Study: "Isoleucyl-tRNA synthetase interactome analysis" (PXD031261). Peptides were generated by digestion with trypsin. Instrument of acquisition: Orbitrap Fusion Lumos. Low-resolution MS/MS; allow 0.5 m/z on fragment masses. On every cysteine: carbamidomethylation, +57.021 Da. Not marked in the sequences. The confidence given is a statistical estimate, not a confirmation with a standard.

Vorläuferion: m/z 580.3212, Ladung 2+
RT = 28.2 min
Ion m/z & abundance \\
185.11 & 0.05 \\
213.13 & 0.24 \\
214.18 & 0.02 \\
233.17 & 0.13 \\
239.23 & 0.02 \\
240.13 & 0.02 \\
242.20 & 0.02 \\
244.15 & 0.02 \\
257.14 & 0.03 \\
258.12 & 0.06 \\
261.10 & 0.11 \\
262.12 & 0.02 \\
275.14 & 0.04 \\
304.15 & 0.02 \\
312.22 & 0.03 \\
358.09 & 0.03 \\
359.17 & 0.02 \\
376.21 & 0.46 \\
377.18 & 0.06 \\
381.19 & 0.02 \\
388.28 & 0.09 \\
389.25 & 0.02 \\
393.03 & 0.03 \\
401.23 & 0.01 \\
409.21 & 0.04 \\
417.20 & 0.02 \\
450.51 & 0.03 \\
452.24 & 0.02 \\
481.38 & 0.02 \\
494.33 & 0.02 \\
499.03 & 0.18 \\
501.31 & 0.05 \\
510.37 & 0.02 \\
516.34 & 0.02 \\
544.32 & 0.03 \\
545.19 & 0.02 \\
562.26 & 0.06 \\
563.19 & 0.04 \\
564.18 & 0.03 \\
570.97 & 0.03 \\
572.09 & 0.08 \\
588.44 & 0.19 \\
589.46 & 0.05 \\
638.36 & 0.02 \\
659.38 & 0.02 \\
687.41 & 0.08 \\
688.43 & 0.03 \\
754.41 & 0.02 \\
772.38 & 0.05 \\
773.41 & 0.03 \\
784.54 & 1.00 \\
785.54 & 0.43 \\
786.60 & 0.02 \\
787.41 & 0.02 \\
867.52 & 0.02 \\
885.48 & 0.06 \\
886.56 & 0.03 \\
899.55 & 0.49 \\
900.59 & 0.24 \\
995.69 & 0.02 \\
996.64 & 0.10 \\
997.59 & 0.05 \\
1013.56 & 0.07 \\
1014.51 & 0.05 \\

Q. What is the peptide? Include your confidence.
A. YPDPVSIIQK
Probability: 99%
Other candidates: none

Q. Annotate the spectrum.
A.
  233.17 a2
  257.14 y2-H2O
  258.12 y2-NH3
  261.10 b2
  275.14 y2
  358.09 b3-H2O
  376.21 b3
  377.18 b3 iso1
  388.28 y3
  389.25 y3 iso1
  499.03 y9(2+)
  501.31 y4
  544.32 a5
  588.44 y5
  589.46 y5 iso1
  659.38 b6
  687.41 y6
  688.43 y6 iso1
  754.41 b7-H2O
  772.38 b7
  773.41 b7 iso1
  784.54 y7
  785.54 y7 iso1
  867.52 b8-H2O
  885.48 b8
  886.56 b8 iso1
  899.55 y8
  900.59 y8 iso1
  996.64 y9
  997.59 y9 iso1
  1013.56 b9
  1014.51 b9 iso1

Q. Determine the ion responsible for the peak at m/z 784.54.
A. Identity of m/z 784.54: y7 - the last 7 residues (PVSIIQK), charge 1+.

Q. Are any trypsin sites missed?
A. Missed sites: 0.

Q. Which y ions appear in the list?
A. y2, y3, y4, y5, y6, y7, y8 and y9.

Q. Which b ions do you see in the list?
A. b2, b3, b6, b7, b8 and b9.